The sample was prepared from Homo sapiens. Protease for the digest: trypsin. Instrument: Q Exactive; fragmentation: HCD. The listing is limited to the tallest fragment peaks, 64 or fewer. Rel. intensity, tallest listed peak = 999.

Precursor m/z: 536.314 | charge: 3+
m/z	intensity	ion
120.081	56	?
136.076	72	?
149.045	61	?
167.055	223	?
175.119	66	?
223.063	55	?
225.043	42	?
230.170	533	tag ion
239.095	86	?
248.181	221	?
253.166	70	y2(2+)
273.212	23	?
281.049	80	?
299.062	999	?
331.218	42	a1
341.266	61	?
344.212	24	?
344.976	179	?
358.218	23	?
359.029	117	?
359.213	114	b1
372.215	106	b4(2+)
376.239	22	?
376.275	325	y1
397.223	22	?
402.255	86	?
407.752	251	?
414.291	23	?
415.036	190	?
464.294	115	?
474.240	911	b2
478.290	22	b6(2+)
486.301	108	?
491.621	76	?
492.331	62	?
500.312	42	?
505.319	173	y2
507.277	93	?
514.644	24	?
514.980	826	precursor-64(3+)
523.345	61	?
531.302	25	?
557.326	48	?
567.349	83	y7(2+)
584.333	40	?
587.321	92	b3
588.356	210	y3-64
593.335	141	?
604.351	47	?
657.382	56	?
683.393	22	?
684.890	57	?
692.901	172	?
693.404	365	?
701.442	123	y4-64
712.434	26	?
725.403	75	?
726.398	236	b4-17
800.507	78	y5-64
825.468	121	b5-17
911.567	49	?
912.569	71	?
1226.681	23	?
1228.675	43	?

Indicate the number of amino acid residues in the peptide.
Residues: 9.

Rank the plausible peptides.
[TMT6plex]-EDLRVLM[Oxidation]EK[TMT6plex] 0.99